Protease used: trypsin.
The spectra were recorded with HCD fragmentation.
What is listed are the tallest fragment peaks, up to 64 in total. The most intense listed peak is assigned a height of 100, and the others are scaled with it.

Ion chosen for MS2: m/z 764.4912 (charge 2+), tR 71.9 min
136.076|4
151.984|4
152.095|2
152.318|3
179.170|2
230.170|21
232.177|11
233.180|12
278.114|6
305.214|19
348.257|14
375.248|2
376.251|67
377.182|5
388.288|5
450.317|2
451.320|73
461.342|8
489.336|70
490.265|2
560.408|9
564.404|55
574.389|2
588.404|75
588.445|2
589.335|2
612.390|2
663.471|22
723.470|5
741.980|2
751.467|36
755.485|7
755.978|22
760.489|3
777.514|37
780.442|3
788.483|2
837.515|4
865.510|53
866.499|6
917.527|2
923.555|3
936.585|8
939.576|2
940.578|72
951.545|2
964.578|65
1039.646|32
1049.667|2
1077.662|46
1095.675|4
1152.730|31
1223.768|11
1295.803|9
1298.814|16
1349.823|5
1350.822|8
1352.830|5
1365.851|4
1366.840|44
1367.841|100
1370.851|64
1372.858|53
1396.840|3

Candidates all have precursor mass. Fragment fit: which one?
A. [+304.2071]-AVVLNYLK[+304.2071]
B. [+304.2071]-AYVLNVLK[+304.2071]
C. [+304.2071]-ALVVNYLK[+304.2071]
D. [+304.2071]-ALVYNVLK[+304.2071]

D: [+304.2071]-ALVYNVLK[+304.2071]. The counts of b and y ions that match are 7 for A, 10 for B, 10 for C and 14 for D.

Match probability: 0.99
Peaks accounted for:
588.404  b_3
451.320  y_1
940.578  y_5
489.336  b_2
376.251  b_1
964.578  b_6
564.404  y_2
865.510  b_5
1077.662  b_7
777.514  y_4
751.467  b_4
1039.646  y_6
1152.730  y_7
663.471  y_3
755.978  prec-NH3^2+
305.214  whole tag
348.257  a_1
560.408  a_3
461.342  a_2
936.585  a_6
755.485  prec-H2O^2+
278.114  int. YN
377.182  int. VYN
723.470  a_4
136.076  Y immonium
837.515  a_5
923.555  y_5-NH3
760.489  y_4-NH3
490.265  int. LVYN
1049.667  a_7